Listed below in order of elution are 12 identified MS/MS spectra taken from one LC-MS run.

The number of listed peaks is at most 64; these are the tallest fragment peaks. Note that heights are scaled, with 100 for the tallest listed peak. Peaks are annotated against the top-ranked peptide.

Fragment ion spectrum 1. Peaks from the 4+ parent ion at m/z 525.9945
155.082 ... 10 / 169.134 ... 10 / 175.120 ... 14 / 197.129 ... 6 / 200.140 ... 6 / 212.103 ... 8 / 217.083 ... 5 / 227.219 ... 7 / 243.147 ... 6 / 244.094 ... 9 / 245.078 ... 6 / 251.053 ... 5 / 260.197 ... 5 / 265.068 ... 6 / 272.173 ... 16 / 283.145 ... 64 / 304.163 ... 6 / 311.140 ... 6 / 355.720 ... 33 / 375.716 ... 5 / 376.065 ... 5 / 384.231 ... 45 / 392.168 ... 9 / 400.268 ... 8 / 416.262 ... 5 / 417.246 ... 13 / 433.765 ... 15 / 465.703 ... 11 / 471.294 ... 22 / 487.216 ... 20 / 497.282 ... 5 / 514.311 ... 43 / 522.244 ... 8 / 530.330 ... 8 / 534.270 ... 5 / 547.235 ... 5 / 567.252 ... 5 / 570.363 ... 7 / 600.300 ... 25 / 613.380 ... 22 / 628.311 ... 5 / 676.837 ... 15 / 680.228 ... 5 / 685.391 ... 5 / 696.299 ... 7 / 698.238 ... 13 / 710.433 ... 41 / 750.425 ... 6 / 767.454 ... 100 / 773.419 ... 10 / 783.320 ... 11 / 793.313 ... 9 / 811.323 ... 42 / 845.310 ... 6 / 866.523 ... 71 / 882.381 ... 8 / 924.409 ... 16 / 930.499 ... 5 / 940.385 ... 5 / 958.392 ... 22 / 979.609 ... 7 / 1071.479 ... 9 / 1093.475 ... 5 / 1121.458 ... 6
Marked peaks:
b5	600.300
y4	471.294
b4	487.216
y12²⁺	676.837
y5	570.363
b2	243.147
y2	260.197
y9²⁺	534.270
y6	685.391
y11²⁺	628.311
Top hit: KNEDIC[+45.9877]PSTHNMDVPNIK
Confidence in the match: highly likely
Not ruled out: n/a

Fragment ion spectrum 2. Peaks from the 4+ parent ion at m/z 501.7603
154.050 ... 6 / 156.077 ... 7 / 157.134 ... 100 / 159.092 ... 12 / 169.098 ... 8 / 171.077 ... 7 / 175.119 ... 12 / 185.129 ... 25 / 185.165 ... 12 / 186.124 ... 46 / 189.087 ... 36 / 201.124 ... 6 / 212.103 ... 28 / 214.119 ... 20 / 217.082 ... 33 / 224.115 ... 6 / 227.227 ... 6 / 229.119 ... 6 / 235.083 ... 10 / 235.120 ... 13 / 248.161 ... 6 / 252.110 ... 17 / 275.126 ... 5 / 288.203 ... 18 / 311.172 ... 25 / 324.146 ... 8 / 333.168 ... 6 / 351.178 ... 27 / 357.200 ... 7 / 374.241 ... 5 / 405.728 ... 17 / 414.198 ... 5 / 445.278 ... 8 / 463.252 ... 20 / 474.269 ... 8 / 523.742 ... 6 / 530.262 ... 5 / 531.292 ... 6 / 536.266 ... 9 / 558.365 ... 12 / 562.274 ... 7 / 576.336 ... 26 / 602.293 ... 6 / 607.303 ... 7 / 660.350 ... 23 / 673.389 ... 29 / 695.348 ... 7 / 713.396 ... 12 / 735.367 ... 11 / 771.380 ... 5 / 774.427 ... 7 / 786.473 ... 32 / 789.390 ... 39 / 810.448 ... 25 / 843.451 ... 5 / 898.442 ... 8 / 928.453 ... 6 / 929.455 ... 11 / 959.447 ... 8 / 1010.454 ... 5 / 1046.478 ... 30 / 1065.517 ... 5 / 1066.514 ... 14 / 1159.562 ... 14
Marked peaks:
a2	157.134
y10	1046.478
internal-VNH	351.178
y6	576.336
y8	810.448
b2	185.129
internal-PNV	311.172
y5	463.252
y8²⁺	405.728
y11	1159.562
y7	713.396
b18²⁺	929.455
y14²⁺	735.367
y15³⁺	536.266
y9	959.447
y17³⁺	607.303
y7²⁺	357.200
y2	248.161
y10²⁺	523.742
Top hit: ALVNHPNVISC[+45.9877]PHLGASTK
Confidence in the match: highly likely
Not ruled out: n/a

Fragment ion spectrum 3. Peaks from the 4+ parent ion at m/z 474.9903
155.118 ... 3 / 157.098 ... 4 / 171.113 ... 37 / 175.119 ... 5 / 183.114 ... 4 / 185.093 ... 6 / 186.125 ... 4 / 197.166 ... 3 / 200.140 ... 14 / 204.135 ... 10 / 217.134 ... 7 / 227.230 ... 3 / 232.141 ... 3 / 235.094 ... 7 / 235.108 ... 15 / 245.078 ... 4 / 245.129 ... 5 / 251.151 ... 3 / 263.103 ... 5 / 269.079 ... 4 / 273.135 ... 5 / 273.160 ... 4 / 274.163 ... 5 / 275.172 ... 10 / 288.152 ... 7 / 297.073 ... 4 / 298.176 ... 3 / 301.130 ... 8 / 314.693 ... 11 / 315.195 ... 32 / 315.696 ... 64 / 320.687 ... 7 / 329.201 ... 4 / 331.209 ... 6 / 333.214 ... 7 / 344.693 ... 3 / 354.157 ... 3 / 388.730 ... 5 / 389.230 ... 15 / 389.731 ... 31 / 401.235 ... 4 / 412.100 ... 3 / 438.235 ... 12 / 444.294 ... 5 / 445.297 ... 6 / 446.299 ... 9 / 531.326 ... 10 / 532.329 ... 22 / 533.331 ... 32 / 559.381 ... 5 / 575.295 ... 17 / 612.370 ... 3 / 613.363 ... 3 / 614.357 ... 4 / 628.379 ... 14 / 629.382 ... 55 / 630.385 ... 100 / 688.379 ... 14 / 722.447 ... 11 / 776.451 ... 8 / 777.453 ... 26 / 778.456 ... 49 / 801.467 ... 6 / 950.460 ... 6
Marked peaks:
y5	575.295
y6	688.379
y4	438.235
y2	204.135
y3	275.172
y5²⁺	288.152
y8	950.460
y7	801.467
b5	614.357
y7²⁺	401.235
y2-H2O	186.125
y6²⁺	344.693
Top hit: KLKDEADFC[+45.9877]IIHYAGK
Confidence in the match: highly likely
Not ruled out: n/a

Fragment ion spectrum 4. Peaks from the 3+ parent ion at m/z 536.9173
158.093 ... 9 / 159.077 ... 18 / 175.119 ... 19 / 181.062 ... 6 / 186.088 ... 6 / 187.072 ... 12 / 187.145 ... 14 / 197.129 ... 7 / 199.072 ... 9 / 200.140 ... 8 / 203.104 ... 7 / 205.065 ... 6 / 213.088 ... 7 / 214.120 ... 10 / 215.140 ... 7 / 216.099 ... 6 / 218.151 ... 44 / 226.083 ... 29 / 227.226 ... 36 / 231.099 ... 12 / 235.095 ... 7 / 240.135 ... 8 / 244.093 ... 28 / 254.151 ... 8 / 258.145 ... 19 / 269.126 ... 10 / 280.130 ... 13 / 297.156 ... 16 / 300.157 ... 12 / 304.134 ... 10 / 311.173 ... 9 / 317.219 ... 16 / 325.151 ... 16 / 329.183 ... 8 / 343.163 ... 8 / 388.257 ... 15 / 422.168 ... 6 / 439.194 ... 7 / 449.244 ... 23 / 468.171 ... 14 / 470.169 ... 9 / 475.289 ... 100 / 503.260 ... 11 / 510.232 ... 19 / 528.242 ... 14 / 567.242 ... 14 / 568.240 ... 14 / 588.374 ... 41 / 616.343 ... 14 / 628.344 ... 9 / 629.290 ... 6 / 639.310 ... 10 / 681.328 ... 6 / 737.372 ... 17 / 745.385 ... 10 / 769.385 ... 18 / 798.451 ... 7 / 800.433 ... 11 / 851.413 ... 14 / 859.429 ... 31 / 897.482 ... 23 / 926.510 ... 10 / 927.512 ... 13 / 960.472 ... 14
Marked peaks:
y5	475.289
y2	218.151
y6	588.374
b2-H2O	226.083
b2	244.093
internal-SAV	258.145
b5-H2O	510.232
y7	737.372
y3	317.219
b3-H2O	325.151
y4	388.257
b5	528.242
y8	851.413
internal-SAVA	329.183
internal-SAV-H2O	240.135
y2-H2O	200.140
b3	343.163
b4-H2O	439.194
a2	216.099
b6	629.290
Top hit: ENVNATENC[+45.9877]ISAVAK
Confidence in the match: highly likely
Not ruled out: n/a

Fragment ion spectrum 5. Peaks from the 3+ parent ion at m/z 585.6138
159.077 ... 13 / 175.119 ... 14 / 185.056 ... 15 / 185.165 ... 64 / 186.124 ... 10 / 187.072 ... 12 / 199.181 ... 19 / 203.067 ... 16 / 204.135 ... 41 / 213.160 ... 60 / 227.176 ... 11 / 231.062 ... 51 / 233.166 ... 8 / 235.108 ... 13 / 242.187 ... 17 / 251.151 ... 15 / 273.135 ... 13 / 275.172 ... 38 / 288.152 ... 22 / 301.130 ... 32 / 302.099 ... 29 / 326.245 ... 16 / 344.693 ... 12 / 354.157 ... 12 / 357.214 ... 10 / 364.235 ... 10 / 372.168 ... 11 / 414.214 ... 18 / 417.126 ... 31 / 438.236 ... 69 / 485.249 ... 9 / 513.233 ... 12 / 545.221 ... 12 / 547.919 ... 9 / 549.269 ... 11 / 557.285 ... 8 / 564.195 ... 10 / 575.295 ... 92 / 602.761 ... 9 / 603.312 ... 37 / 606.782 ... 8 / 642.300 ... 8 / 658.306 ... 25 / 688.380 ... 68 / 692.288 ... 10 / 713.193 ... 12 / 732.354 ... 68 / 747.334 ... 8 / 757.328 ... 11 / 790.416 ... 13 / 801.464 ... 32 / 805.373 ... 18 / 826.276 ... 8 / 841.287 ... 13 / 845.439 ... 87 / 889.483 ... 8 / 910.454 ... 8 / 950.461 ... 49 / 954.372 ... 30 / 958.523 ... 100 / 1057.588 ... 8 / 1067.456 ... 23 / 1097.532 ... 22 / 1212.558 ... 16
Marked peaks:
y5	575.295
y4	438.236
y6	688.380
y8	950.461
y2	204.135
y3	275.172
y7	801.464
internal-DDAD	417.126
b8	954.372
internal-DDA	302.099
b6	658.306
b9	1067.456
y9	1097.532
y5²⁺	288.152
internal-IHY	414.214
b7	805.373
b2	242.187
y10	1212.558
internal-C[+45.9877]IIH	513.233
y6²⁺	344.693
y13²⁺	757.328
internal-HYA	372.168
y9²⁺	549.269
y2-H2O	186.124
b3	357.214
internal-IIH	364.235
internal-IHYA	485.249
y14³⁺	547.919
y10²⁺	606.782
y11²⁺	642.300
Top hit: LKDDADFC[+45.9877]IIHYAGK
Confidence in the match: highly likely
Not ruled out: n/a
Apparently also in the isolation window: LVILEGELER [z=2] - y1 175.119, b2 213.160, b3 326.245, y5 603.312, y6 732.354, y7 845.439, y8 958.523, y9 1057.588

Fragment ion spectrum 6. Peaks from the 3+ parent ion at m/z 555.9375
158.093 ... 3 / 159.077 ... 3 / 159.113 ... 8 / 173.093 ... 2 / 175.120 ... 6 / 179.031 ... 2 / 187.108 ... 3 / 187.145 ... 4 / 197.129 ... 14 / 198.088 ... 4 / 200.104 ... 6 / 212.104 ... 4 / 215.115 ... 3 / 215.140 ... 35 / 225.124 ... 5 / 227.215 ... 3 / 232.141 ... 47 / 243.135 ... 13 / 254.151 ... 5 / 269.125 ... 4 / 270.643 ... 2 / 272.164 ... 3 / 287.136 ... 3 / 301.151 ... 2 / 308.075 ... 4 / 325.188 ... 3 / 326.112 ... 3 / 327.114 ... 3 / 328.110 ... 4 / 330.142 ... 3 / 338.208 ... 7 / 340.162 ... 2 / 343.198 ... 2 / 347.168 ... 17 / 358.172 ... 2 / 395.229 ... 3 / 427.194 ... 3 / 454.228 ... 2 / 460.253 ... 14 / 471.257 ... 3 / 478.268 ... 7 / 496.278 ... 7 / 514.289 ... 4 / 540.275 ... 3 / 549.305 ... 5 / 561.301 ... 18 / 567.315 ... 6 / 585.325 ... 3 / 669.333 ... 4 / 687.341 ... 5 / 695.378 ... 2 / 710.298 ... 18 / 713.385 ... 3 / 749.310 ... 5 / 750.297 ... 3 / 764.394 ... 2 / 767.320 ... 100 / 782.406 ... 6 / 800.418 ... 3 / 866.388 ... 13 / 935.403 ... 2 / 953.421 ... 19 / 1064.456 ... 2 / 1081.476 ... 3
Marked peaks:
y7	767.320
y2	232.141
a2	215.140
y9	953.421
y5	561.301
y6	710.298
y3	347.168
y4	460.253
b2	243.135
y8	866.388
internal-SV-CO	159.113
b3-H2O	338.208
b5-H2O	496.278
b8-H2O	782.406
y1	175.120
internal-AQ	200.104
b6-H2O	567.315
y7-H2O	749.310
b2-H2O	225.124
internal-LGT-H2O	254.151
b5	514.289
internal-AQS-H2O	269.125
internal-GC[+45.9877]T	308.075
b8	800.418
y3-NH3	330.142
y2-NH3	215.115
internal-LGT	272.164
y7-NH3	750.297
b6	585.325
internal-AQS	287.136
b7	713.385
y10	1081.476
internal-GT	159.077
internal-SV	187.108
y1-NH3	158.093
b4-H2O	395.229
internal-LGTA	343.198
y10-NH3	1064.456
y9-H2O	935.403
internal-GTAQ	358.172
internal-TA	173.093
internal-TAQ	301.151
b7-H2O	695.378
Top hit: EILGTAQSVGC[+45.9877]TIDGR
Confidence in the match: highly likely
Not ruled out: n/a

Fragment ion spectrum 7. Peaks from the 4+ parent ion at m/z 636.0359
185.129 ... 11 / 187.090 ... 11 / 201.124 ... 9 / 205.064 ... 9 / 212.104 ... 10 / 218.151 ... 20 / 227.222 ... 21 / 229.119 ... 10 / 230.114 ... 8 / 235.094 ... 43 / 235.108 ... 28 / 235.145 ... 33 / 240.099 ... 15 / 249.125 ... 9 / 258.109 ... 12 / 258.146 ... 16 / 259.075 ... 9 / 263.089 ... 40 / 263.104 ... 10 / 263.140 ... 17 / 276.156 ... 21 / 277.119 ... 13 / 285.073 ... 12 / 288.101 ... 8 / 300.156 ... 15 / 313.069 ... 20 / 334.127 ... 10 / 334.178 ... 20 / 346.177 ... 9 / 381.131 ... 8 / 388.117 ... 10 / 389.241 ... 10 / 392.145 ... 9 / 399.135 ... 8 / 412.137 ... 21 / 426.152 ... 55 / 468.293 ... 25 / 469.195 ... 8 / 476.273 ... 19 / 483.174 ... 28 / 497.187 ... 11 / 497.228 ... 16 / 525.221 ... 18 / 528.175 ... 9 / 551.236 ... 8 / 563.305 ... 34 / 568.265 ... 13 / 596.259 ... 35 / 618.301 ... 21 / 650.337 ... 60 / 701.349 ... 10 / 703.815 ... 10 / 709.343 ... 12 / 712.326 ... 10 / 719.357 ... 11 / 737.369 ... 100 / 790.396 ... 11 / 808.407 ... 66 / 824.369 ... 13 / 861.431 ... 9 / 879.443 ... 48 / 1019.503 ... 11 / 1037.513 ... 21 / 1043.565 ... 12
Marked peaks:
y7	737.369
y8	808.407
y6	650.337
b3	426.152
y9	879.443
a2	235.094
b2	263.089
b5	596.259
y5	563.305
internal-YV-CO	235.145
internal-C[+45.9877]YVA	483.174
internal-DF-CO	235.108
internal-C[+45.9877]YV	412.137
y2	276.156
y11	1037.513
internal-C[+45.9877]Y	313.069
internal-YVA	334.178
y4	476.273
b4	525.221
internal-YV	263.140
a4	497.228
y2-H2O	258.146
internal-EQ-H2O	240.099
internal-ALD	300.156
internal-FE	277.119
a5	568.265
b7	824.369
internal-C[+45.9877]Y-CO	285.073
internal-EQ	258.109
b6	709.343
y11-H2O	1019.503
y8-H2O	790.396
internal-AL	185.129
y7-H2O	719.357
internal-LD	229.119
internal-DF	263.104
internal-GTA-H2O	212.104
y3	389.241
y14-H2O²⁺	712.326
y9-H2O	861.431
internal-FE-CO	249.125
internal-M[+15.9949]G	205.064
internal-DFE	392.145
internal-SL	201.124
internal-GTA	230.114
Top hit: LC[+45.9877]YVALDFEQEM[+15.9949]GTAASSSSLEK
Confidence in the match: highly likely
Not ruled out: n/a

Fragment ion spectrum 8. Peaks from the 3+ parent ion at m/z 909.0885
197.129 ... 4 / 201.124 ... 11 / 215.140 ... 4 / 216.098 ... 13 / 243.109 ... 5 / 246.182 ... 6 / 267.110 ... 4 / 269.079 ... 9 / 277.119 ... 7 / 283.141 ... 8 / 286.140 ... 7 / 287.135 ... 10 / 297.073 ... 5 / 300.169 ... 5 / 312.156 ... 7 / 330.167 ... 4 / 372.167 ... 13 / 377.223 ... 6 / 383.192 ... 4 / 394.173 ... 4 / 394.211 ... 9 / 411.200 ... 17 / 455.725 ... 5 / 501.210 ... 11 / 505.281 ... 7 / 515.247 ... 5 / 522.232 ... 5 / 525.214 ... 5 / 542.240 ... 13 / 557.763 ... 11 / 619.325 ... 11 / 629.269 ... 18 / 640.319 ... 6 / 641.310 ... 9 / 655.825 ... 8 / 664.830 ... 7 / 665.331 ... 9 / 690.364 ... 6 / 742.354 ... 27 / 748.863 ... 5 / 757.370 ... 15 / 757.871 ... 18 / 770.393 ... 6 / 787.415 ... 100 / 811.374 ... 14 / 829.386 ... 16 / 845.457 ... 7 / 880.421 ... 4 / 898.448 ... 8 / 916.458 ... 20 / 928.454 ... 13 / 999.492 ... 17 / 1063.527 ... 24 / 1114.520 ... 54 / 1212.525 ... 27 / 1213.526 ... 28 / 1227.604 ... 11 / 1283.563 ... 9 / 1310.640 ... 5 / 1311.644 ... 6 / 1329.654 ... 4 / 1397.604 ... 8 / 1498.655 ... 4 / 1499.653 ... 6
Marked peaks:
y7	787.415
b10	1114.520
y10+i	1213.526
y10	1212.525
b6	742.354
y9	1063.527
y8	916.458
b5	629.269
b14²⁺+i	757.871
b9	999.492
internal-PANQ	411.200
b7	829.386
b14²⁺	757.370
b7-H2O	811.374
internal-TN	216.098
b3	372.167
b8	928.454
internal-PANQM	542.240
b10²⁺	557.763
y5	619.325
b11	1227.604
b4	501.210
internal-LS	201.124
internal-TNA	287.135
y7²⁺	394.211
internal-PANQMV	641.310
b12²⁺+i	665.331
y11	1283.563
internal-C[+45.9877]F-CO	269.079
internal-PAN	283.141
y12	1397.604
y8-H2O	898.448
b12-H2O²⁺	655.825
b12²⁺	664.830
internal-DIT-H2O	312.156
y4	505.281
internal-VAD	286.140
internal-FE	277.119
y7-NH3	770.393
y3	377.223
y2	246.182
b12-H2O+i	1311.644
y13+i	1499.653
y6	690.364
internal-NQ	243.109
internal-C[+45.9877]F	297.073
b8-H2O²⁺	455.725
b12-H2O	1310.640
b14-NH3²⁺	748.863
internal-HE	267.110
internal-IT-H2O	197.129
internal-IT	215.140
y13	1498.655
internal-DIT	330.167
Top hit: AYHEQLSVADITNAC[+45.9877]FEPANQMVK
Confidence in the match: highly likely
Not ruled out: n/a

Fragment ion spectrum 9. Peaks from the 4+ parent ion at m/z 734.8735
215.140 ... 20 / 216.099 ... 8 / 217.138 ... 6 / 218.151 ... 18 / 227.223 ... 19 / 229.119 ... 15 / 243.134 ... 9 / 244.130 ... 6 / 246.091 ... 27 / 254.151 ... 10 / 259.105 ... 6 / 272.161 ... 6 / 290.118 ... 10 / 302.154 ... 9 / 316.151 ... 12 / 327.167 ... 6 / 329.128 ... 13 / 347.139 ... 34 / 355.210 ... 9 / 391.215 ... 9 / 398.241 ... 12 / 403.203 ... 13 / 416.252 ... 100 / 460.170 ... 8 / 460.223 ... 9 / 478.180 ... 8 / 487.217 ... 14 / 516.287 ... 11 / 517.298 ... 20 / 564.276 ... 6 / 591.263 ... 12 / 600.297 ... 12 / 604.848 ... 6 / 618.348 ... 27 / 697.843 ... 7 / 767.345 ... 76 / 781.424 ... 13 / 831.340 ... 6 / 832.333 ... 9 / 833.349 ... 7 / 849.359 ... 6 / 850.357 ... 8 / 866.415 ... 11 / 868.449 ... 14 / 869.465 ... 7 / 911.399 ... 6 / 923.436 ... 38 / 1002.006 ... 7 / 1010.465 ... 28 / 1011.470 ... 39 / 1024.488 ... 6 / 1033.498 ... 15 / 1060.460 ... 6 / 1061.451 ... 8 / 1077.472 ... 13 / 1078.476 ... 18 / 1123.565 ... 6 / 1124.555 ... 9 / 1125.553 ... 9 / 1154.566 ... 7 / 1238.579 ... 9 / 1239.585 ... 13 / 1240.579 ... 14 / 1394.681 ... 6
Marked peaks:
b2	215.140
y2	218.151
y18²⁺	1033.498
y8	868.449
b4	403.203
y7	781.424
b5	516.287
internal-TGM	290.118
b3-H2O	254.151
internal-GML	302.154
y3	355.210
y7²⁺	391.215
y12²⁺	697.843
y20²⁺	1154.566
b3	272.161
y12	1394.681
internal-PESLH	564.276
y18-H2O²⁺	1024.488
Top hit: ITGMLLEIDNSELLHM[Oxidation]LESPESLHAK
Confidence in the match: highly likely
Not ruled out: n/a

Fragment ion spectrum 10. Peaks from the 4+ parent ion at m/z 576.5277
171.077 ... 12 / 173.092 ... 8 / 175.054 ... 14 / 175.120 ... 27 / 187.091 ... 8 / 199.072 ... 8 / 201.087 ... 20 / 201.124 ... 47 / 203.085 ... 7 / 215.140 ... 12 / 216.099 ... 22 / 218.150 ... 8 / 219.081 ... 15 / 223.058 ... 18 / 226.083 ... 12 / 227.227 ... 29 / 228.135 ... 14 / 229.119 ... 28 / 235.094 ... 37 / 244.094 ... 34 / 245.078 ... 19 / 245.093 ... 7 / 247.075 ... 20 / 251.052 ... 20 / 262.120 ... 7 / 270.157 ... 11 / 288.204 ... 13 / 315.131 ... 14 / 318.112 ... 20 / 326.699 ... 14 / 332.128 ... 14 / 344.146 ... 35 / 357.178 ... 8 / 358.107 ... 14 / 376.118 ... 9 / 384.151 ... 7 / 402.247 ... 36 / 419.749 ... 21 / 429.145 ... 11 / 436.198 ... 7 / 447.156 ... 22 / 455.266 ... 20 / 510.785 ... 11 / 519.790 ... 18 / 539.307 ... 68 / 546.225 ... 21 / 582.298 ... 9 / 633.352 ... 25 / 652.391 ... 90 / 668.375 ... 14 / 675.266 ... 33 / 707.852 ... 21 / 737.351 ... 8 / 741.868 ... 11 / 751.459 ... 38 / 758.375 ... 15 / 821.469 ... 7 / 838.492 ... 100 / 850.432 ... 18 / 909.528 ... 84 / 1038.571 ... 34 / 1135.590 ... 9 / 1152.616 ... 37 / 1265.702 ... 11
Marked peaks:
y7	838.492
y5	652.391
y8	909.528
y4	539.307
a2	201.124
y6	751.459
y10	1152.616
y3	402.247
b3	344.146
y9	1038.571
internal-NE	244.094
b6	675.266
b2	229.119
y1	175.120
y11²⁺	633.352
internal-NE-CO	216.099
internal-EDMA	447.156
y7²⁺	419.749
b5	546.225
y12²⁺	707.852
internal-TC[+45.9877]	251.052
y8²⁺	455.266
internal-DM	247.075
internal-DMA	318.112
internal-AE	201.087
internal-ED	245.078
y9²⁺	519.790
internal-TC[+45.9877]-CO	223.058
internal-DM-CO	219.081
y13²⁺	758.375
y5²⁺	326.699
internal-LN	228.135
internal-EDM-H2O	358.107
internal-MAE	332.128
internal-NEA	315.131
y2	288.204
internal-NE-H2O	226.083
internal-LT	215.140
y9-H2O²⁺	510.785
y11	1265.702
y4²⁺	270.157
internal-EDM	376.118
y10-NH3	1135.590
internal-AE-CO	173.092
internal-LNE	357.178
internal-MA	203.085
y7-NH3	821.469
Top hit: VEDMAELTC[+45.9877]LNEASVLHNLR
Confidence in the match: highly likely
Not ruled out: n/a

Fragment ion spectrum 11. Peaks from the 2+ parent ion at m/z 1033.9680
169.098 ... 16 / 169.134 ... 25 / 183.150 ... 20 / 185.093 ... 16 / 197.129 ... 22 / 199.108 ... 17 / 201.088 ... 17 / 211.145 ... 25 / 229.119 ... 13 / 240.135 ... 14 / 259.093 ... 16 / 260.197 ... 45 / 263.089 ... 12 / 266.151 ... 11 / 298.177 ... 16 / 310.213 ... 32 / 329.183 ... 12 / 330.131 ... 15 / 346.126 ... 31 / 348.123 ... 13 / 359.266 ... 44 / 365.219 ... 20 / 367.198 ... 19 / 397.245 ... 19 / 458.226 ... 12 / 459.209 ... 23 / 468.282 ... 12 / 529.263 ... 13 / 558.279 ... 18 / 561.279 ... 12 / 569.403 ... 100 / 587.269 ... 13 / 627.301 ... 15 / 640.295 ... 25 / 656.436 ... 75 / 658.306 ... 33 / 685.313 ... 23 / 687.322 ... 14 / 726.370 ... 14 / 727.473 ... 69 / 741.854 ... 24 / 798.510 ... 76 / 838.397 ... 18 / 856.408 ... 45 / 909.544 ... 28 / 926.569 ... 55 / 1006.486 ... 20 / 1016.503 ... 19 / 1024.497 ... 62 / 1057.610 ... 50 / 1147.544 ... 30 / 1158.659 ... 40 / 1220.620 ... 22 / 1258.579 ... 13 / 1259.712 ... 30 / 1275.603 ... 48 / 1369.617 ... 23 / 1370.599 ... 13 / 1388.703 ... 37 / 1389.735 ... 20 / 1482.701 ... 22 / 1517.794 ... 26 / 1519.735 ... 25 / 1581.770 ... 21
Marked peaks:
y11	1275.603
y10	1147.544
y13	1519.735
y9	1016.503
y11-NH3	1258.579
b3	348.123
Top hit: SMEAEMIQMQEELAAAER
Confidence in the match: highly likely
Not ruled out: n/a

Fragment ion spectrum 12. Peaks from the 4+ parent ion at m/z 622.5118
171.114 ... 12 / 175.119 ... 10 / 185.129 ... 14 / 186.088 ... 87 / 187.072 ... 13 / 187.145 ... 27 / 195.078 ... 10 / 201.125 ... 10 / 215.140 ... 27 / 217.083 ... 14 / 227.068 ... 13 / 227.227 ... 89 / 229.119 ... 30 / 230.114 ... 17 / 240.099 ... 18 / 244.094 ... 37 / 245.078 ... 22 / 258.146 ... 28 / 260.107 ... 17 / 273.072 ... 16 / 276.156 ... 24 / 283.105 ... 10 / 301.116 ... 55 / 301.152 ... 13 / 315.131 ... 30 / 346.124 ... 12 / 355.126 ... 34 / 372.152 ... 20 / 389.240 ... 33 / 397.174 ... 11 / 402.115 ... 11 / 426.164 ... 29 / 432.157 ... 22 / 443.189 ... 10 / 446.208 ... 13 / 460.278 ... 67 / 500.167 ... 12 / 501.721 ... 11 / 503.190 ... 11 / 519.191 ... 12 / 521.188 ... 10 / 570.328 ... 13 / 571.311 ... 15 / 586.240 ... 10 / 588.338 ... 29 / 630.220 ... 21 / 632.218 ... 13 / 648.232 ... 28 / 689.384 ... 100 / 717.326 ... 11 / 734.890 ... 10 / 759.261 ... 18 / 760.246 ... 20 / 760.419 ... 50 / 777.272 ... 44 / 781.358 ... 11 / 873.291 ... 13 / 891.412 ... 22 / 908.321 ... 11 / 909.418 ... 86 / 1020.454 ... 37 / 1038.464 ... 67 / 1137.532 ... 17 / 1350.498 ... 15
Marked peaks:
y6	689.384
b2	186.088
y8	909.418
y4	460.278
y9	1038.464
b3	301.116
y7	760.419
b7	777.272
y9-H2O	1020.454
internal-QD	244.094
y3	389.240
internal-QDA	315.131
internal-VE	229.119
y5	588.338
b6	648.232
y2-H2O	258.146
y2	276.156
b4	432.157
y8-H2O	891.412
b6-H2O	630.220
internal-QQD	372.152
b7-NH3	760.246
b7-H2O	759.261
internal-TQ	230.114
internal-MQ	260.107
y10	1137.532
b12	1350.498
y5-NH3	571.311
internal-SE	217.083
internal-AL	185.129
internal-ATQ	301.152
y8-H2O²⁺	446.208
internal-AD	187.072
y5-H2O	570.328
internal-AV	171.114
internal-SEE	346.124
b5	519.191
b8	908.321
y13-H2O²⁺	717.326
y14-H2O²⁺	781.358
internal-MQQD	503.190
internal-VE-CO	201.125
b3-H2O	283.105
internal-QQDA	443.189
Top hit: NADMSEEMQQDAVEC[+45.9877]ATQALEK
Confidence in the match: highly likely
Not ruled out: n/a

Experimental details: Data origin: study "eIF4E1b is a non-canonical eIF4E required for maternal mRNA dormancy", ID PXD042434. The specimen is from Danio rerio. The proteins were cleaved with trypsin. Frag. method: HCD.